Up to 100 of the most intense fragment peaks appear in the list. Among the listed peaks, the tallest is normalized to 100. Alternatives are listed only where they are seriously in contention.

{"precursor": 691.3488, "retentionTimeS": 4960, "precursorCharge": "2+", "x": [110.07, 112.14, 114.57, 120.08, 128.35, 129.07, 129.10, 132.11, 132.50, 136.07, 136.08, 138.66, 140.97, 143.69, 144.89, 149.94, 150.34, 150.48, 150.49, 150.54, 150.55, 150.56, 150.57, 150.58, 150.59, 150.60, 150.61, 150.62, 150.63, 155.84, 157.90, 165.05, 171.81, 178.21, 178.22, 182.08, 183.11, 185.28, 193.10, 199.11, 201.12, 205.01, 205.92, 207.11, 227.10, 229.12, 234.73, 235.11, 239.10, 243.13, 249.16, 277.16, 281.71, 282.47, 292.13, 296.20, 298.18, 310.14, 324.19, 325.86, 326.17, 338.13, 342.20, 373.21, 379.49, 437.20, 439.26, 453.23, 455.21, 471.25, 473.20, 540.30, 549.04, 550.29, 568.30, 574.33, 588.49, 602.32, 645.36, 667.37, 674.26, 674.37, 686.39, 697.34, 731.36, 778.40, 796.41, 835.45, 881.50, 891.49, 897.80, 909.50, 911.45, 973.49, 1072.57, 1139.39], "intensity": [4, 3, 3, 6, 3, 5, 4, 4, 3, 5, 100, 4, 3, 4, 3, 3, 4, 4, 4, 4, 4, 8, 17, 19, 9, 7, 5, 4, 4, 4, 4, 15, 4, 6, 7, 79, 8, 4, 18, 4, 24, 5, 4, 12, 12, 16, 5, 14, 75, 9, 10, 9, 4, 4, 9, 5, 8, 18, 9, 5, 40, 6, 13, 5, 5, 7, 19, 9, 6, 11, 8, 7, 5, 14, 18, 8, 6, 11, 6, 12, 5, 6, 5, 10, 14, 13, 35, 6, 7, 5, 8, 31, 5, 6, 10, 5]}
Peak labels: y1 +Y = 182.08; y2 +G = 239.10; y3 +A = 310.14; y4 +Y = 473.20; y8 = 911.45; b2 +EV = 229.12; b3 +I = 342.20; b4 +E = 471.25; b5 +P = 568.30; b6 +E = 697.34; b7 +V = 796.41; b8 +L = 909.50; b9 +Y = 1072.57; y3-H2O = 292.13; b3-H2O = 324.19; b4-H2O = 453.23; b5-H2O = 550.29; b7-H2O = 778.40; b8-H2O = 891.49; a2 = 201.12; a5 = 540.30; a8 = 881.50; internal-AG = 129.07; internal-EP-CO = 199.11; internal-YA-CO = 207.11; internal-EP = 227.10; internal-YA = 235.11; internal-IE = 243.13; internal-LY-CO = 249.16; internal-LY = 277.16; internal-PEV = 326.17; internal-VIEP = 439.26; internal-EPEV = 455.21; internal-PEVLY = 602.32; imm(Y) = 136.08
Candidate sequences:
1. EVIEPEVLYAGY, confident
PTMs: none
Formula: C65H96N12O21
Calculated mass: 1380.6813 Da
Precursor mass error: +1.3 ppm
Intensity explained: 65%
Backbone bonds with an ion: 10 of 11
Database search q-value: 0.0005
Source protein: Glucocorticoid receptor (NR3C1, P04150)
Taxon: Homo sapiens
Neutral mass: 1380.683 Da
Order not shown by the fragments: E1-V2

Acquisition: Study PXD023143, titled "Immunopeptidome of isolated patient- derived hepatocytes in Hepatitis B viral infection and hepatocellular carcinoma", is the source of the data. The origin of the sample is Homo sapiens. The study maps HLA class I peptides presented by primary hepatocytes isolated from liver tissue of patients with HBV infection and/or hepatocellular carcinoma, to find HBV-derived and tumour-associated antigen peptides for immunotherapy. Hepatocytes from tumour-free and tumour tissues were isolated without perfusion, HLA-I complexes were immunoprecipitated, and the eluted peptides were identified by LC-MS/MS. The sample: extract: HLA-I bound peptides (immunoprecipitation). The samples were not digested with a protease. Precursors were fragmented using HCD; instrument: Orbitrap Fusion Lumos.